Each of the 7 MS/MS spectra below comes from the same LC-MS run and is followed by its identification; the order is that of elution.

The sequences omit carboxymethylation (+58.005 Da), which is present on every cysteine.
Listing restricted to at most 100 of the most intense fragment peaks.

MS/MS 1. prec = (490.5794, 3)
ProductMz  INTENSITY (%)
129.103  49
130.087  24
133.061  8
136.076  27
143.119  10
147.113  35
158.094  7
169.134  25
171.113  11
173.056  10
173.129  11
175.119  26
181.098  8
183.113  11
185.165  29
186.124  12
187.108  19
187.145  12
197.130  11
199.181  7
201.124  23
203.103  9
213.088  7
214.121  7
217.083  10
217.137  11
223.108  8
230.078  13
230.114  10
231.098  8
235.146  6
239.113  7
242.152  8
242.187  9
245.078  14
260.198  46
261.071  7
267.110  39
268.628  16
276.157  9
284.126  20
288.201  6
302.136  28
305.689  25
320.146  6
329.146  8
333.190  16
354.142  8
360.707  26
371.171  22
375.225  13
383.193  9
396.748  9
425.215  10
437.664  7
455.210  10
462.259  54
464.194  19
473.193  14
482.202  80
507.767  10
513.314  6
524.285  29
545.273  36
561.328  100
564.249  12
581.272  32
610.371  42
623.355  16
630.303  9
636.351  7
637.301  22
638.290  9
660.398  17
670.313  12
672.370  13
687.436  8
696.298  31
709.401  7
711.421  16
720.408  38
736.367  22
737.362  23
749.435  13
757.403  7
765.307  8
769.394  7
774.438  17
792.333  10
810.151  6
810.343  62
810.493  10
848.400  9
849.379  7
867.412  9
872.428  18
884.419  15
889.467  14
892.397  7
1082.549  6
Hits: {"HESQVDNVVSDLK": "99%"}
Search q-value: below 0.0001
Fragment ions: 147.113 = y1 | 260.198 = y2 | 375.225 = y3 | 462.259 = y4 | 561.328 = y5 | 660.398 = y6 | 774.438 = y7 | 889.467 = y8 | 267.110 = b2 | 354.142 = b3 | 482.202 = b4 | 581.272 = b5 | 696.298 = b6 | 810.343 = b7 | 455.210 = b8 2+ | 129.103 = y1-H2O | 130.087 = y1-NH3 | 242.187 = y2-H2O | 464.194 = b4-H2O | 564.249 = b5-NH3 | 792.333 = b7-H2O | 239.113 = a2 | 284.126 = internal VSD-H2O | 302.136 = internal VSD | 329.146 = internal VDN

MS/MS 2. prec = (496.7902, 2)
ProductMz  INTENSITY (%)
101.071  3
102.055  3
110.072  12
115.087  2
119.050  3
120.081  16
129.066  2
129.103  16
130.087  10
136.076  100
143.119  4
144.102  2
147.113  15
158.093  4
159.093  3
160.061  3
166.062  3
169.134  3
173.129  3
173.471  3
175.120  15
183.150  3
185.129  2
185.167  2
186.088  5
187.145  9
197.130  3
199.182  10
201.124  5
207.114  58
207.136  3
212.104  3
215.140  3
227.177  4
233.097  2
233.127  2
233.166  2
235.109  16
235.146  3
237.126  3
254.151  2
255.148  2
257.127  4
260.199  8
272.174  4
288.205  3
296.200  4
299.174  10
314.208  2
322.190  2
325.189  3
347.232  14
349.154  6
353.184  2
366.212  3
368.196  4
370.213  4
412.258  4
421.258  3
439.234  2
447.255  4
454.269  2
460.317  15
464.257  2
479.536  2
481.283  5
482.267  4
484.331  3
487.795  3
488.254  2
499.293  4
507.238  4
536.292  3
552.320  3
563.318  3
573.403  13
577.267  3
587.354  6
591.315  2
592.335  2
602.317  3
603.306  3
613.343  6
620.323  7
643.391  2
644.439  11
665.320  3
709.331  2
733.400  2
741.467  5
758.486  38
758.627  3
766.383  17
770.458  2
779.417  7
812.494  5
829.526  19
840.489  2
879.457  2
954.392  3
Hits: {"YANALLSIK": "99%"}
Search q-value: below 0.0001
Fragment ions: 147.113 = y1 | 260.199 = y2 | 347.232 = y3 | 460.317 = y4 | 573.403 = y5 | 644.439 = y6 | 758.486 = y7 | 829.526 = y8 | 235.109 = b2 | 349.154 = b3 | 733.400 = b7 | 129.103 = y1-H2O | 130.087 = y1-NH3 | 314.208 = y6-NH3 2+ | 812.494 = y8-NH3 | 207.114 = a2 | 487.795 = precursor-H2O 2+ | 158.093 = internal AN-CO | 173.129 = internal LS-CO | 185.129 = internal AL | 186.088 = internal AN | 199.182 = internal LL-CO | 201.124 = internal LS | 227.177 = internal LL | 257.127 = internal ANA | 299.174 = internal NAL | 370.213 = internal ANAL | 412.258 = internal NALL | 136.076 = immonium Y

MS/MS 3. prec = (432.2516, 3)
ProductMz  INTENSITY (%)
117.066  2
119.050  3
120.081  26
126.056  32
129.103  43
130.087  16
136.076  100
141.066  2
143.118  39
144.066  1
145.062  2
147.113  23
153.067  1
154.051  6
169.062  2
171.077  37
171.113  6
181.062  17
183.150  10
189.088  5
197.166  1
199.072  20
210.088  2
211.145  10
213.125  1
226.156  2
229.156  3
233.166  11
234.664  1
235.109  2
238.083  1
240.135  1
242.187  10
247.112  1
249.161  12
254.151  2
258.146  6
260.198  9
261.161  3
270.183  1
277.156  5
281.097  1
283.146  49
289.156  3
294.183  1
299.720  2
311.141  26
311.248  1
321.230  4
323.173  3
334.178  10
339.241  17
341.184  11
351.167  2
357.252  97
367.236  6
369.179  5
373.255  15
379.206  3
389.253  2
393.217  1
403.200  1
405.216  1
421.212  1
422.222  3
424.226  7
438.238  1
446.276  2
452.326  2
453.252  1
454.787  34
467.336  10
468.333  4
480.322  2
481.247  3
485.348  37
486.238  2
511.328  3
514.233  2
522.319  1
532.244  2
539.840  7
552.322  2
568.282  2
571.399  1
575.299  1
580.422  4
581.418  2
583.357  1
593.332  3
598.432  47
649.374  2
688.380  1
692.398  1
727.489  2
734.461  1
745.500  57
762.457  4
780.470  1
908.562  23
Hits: {"ESGLYFIKPLK": "99%"}
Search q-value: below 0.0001 | Protein match: Fibrinogen gamma chain (FGG, A0A8D1JIK3)
Fragment ions: 147.113 = y1 | 260.198 = y2 | 357.252 = y3 | 485.348 = y4 | 598.432 = y5 | 299.720 = y5 2+ | 745.500 = y6 | 373.255 = y6 2+ | 908.562 = y7 | 454.787 = y7 2+ | 511.328 = y8 2+ | 539.840 = y9 2+ | 583.357 = y10 2+ | 129.103 = y1-H2O | 130.087 = y1-NH3 | 242.187 = y2-H2O | 339.241 = y3-H2O | 467.336 = y4-H2O | 234.664 = y4-NH3 2+ | 446.276 = y7-NH3 2+ | 199.072 = b2-H2O | 369.179 = b4-H2O | 532.244 = b5-H2O | 189.088 = a2 | 117.066 = internal SG-CO | 143.118 = internal GL-CO | 145.062 = internal SG | 171.113 = internal GL | 183.150 = internal PL-CO | 211.145 = internal PL | 226.156 = internal KP | 233.166 = internal FI-CO | 240.135 = internal SGL-H2O | 249.161 = internal LY-CO | 258.146 = internal SGL | 261.161 = internal FI | 277.156 = internal LY | 283.146 = internal YF-CO | 311.141 = internal YF | 334.178 = internal GLY | 421.212 = internal SGLY | 424.226 = internal LYF | 452.326 = internal IKPL | 481.247 = internal GLYF | 552.322 = internal YFIK | 120.081 = immonium F | 136.076 = immonium Y

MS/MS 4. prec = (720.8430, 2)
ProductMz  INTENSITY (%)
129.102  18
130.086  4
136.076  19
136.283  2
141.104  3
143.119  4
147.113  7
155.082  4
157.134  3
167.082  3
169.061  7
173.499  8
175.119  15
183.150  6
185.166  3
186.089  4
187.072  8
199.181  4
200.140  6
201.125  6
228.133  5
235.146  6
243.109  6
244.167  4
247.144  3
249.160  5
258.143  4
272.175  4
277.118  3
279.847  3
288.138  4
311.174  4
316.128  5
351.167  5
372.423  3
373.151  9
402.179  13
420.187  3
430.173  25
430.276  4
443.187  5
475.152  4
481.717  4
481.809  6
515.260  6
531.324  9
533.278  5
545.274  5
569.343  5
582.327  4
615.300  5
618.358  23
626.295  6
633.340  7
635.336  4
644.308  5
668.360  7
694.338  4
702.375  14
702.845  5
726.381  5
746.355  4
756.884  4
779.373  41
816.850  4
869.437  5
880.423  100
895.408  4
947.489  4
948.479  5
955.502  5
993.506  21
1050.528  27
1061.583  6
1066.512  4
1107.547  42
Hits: {"EGFGGLTCSTAAIR": "99%"}
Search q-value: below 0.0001
Fragment ions: 175.119 = y1 | 430.276 = y4 | 531.324 = y5 | 618.358 = y6 | 779.373 = y7 | 880.423 = y8 | 993.506 = y9 | 1050.528 = y10 | 1107.547 = y11 | 187.072 = b2 | 545.274 = y11-H2O 2+ | 169.061 = b2-H2O | 316.128 = b3-H2O | 373.151 = b4-H2O | 430.173 = b5-H2O | 644.308 = b7-H2O | 228.133 = internal GGL

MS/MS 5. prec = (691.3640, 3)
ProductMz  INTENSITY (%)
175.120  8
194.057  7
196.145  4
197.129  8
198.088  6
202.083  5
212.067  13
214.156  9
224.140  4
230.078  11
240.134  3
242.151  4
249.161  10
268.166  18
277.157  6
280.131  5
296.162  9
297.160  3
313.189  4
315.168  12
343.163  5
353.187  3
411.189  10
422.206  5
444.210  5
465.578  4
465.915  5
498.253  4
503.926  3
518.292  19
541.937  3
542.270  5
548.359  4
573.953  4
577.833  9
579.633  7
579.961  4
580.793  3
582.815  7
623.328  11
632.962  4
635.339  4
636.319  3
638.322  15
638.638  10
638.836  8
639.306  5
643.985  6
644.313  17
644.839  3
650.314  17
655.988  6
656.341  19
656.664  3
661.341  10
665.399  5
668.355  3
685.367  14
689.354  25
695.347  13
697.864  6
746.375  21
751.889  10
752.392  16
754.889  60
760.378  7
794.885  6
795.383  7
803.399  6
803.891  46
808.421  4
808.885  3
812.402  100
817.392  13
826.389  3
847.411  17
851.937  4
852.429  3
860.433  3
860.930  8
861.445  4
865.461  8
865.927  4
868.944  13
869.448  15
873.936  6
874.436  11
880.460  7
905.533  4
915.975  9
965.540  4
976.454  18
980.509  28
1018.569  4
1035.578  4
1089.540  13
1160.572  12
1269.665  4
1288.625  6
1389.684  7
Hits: {"QLAGSLLTQALESHAETFR": "99%"}
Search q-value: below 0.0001
Fragment ions: 175.120 = y1 | 760.378 = y6 | 847.411 = y7 | 976.454 = y8 | 1089.540 = y9 | 1160.572 = y10 | 580.793 = y10 2+ | 1288.625 = y11 | 1389.684 = y12 | 695.347 = y12 2+ | 751.889 = y13 2+ | 808.421 = y14 2+ | 851.937 = y15 2+ | 880.460 = y16 2+ | 915.975 = y17 2+ | 242.151 = b2 | 313.189 = b3 | 224.140 = b2-H2O | 296.162 = b3-NH3 | 353.187 = b4-NH3 | 665.399 = b7-H2O | 965.540 = b10-H2O | 752.392 = b15-NH3 2+ | 214.156 = a2 | 685.367 = precursor-H2O 3+

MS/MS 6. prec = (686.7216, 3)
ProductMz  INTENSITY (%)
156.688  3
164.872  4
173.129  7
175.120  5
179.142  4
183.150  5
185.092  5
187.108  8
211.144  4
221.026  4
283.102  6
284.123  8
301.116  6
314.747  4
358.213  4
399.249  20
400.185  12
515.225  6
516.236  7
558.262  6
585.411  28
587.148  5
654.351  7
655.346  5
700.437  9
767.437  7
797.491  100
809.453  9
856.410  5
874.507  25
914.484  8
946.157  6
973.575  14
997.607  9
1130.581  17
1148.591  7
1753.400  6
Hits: {"EKLDSVIEFSIPDALLIR": "90%"}
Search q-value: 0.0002
Fragment ions: 175.120 = y1 | 585.411 = y5 | 700.437 = y6 | 797.491 = y7 | 399.249 = y7 2+ | 997.607 = y9 | 914.484 = b8 | 1148.591 = b10 | 654.351 = b6-H2O | 767.437 = b7-H2O | 1130.581 = b10-H2O | 183.150 = internal IP-CO | 187.108 = internal SV | 211.144 = internal IP | 284.123 = internal PDA

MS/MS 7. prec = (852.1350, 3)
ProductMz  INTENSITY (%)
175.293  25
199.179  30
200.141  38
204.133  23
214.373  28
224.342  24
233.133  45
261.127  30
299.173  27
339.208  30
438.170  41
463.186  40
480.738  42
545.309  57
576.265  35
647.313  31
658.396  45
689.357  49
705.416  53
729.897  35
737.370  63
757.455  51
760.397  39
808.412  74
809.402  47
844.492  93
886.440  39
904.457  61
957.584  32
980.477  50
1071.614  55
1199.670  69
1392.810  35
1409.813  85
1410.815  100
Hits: {"M(ox)ISDLLASGIQPLQNLSVLNQVGK": "99%"}
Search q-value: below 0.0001
Fragment ions: 204.133 = y2 | 545.309 = y5 | 658.396 = y6 | 757.455 = y7 | 844.492 = y8 | 957.584 = y9 | 1071.614 = y10 | 1199.670 = y11 | 1409.813 = y13 | 705.416 = y13 2+ | 261.127 = b2 | 463.186 = b4 | 576.265 = b5 | 689.357 = b6 | 760.397 = b7 | 904.457 = b9 | 1392.810 = y13-NH3 | 886.440 = b9-H2O | 233.133 = a2 | 299.173 = internal GIQ | 1410.815 = y13 isotope

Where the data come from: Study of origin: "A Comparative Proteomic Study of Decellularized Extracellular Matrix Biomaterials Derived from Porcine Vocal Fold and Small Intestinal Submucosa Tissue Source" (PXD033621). Organism(s): Sus scrofa. The study compares the proteomes of decellularized extracellular matrix (dECM) biomaterials from two porcine tissue sources. Native vocal fold tissue, vocal fold dECM, and a commercial small intestinal submucosa dECM were each analysed in six runs. Sample details: material: vocal fold; treatment: decellularized. For digestion, trypsin was used. The spectra were recorded on Orbitrap Fusion.